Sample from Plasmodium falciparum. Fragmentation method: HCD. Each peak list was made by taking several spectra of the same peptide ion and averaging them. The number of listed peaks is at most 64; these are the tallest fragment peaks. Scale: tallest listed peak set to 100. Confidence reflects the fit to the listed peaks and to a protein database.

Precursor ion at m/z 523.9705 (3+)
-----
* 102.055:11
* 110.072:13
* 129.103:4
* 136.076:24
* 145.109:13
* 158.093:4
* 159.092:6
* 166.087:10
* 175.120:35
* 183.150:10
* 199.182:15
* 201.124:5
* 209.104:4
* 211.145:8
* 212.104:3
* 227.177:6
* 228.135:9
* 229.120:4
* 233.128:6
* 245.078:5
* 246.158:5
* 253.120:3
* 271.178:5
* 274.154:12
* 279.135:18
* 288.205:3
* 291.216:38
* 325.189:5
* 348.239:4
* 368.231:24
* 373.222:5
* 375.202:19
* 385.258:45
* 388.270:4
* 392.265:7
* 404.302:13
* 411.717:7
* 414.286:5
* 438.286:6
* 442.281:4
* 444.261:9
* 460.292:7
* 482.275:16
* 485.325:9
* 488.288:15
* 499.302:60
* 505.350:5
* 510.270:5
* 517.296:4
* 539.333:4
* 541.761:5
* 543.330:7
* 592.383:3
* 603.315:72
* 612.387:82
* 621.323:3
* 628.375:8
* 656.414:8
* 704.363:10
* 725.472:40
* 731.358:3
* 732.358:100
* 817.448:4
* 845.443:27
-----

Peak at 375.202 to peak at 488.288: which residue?
The step is 113.086; leucine or isoleucine (L/I) has residue mass 113.084 and matches it.

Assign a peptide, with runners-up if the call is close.
(+144.10)-ETIDEIIINPLR
Estimated confidence: 99%

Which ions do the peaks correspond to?
102.06 (imm(E)) | 145.11 (whole tag) | 158.09 (y1-NH3) | 175.12 (y1) | 183.15 (internal PL-CO) | 199.18 (internal II-CO) | 201.12 (internal ID-CO) | 211.15 (internal PL) | 212.10 (internal NP) | 227.18 (internal II) | 228.14 (internal IN) | 229.12 (internal ID) | 245.08 (internal DE) | 246.16 (a1) | 271.18 (y2-NH3) | 274.15 (b1) | 288.21 (y2) | 325.19 (internal INP) | 368.23 (y3-NH3) | 375.20 (b2) | 385.26 (y3) | 460.29 (a3) | 482.28 (y4-NH3) | 488.29 (b3) | 499.30 (y4) | 603.32 (b4) | 612.39 (y5) | 704.36 (a5) | 725.47 (y6) | 732.36 (b5) | 817.45 (a6) | 845.44 (b6)

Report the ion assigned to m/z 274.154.
The peak at m/z 274.154 is b1: the first residue (E), charge 1+.

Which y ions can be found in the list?
y1, y2, y3, y4, y5 and y6.

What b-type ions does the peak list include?
b1, b2, b3, b4, b5 and b6.